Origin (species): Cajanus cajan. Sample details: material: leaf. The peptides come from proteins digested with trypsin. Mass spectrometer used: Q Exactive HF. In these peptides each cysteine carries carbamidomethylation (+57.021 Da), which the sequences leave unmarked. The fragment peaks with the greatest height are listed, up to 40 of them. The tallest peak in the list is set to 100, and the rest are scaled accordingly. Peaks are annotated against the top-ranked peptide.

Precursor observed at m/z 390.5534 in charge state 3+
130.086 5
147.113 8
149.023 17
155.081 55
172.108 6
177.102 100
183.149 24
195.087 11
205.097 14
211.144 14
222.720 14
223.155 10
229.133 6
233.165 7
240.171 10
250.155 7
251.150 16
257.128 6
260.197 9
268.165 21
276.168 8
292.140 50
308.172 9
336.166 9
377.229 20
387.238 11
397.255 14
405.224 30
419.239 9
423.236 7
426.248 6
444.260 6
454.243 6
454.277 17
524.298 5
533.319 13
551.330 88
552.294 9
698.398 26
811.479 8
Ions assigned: 147.113: y1 +K, 260.197: y2 +L, 397.255: y3 +H, 454.277: y4 +G, 551.330: y5 +P, 276.168: y5^2, 698.398: y6 +F, 811.479: y7 +L, 205.097: b2 +GF, 130.086: y1-NH3, 454.243: b5-H2O, 177.102: a2, 155.081: GP internal, 183.149: PL-CO internal, 195.087: GH internal, 211.144: PL internal, 223.155: HL-CO internal, 251.150: HL internal, 268.165: GPL internal, 292.140: PGH internal, 308.172: GHL internal, 405.224: PGHL internal
Best candidate: GFGPLFPGHLK [0.99]
Molecular formula: C58H84N14O12
Explained intensity: 77%
Bond coverage: 8 of 10
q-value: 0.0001
From protein: Ornithine aminotransferase (KK1_037542, A0A151RET5)
Organism: Cajanus cajan